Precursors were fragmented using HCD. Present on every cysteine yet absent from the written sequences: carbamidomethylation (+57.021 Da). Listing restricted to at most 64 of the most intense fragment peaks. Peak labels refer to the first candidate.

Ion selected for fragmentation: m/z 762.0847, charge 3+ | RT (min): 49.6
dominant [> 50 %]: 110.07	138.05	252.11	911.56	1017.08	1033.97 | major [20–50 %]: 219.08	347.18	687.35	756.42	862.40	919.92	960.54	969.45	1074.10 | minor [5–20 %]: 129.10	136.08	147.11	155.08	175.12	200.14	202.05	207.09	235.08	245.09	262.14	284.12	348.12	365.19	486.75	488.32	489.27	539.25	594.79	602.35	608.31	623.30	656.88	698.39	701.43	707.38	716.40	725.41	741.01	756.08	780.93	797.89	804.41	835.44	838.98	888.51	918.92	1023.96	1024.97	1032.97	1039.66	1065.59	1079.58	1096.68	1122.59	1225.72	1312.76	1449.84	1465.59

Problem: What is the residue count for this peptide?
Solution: Residue count: 21.

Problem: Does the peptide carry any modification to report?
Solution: No modification to report.

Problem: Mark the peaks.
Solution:
ion	m/z
y1	175.12
y4	488.32
y6	701.43
y8	911.56
y9	1039.66
y10	1096.68
y11	1225.72
y12	1312.76
y12(2+)	656.88
y13(2+)	725.41
y15(2+)	838.98
y16(2+)	888.51
y18(2+)	960.54
y19(2+)	1017.08
y20(2+)	1074.10
b2	252.11
b3	365.19
b6	608.31
b7	707.38
b8	835.44
b9(2+)	486.75
b11(2+)	594.79
b12(2+)	623.30
b13(2+)	687.35
y13-18(2+)	716.40
y14-17(2+)	780.93
y20-17(2+)	1065.59
b2-17	235.08
b3-18	347.18
precursor-18(3+)	756.08
precursor-17(3+)	756.42
immonium H	110.07

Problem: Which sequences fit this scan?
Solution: HNIGSVVQHSEGKPLNVTVIR
Assignment confidence: almost certain

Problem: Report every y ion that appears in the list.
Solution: y1, y4, y6, y8, y9, y10, y11, y12, y13, y15, y16, y18, y19 and y20.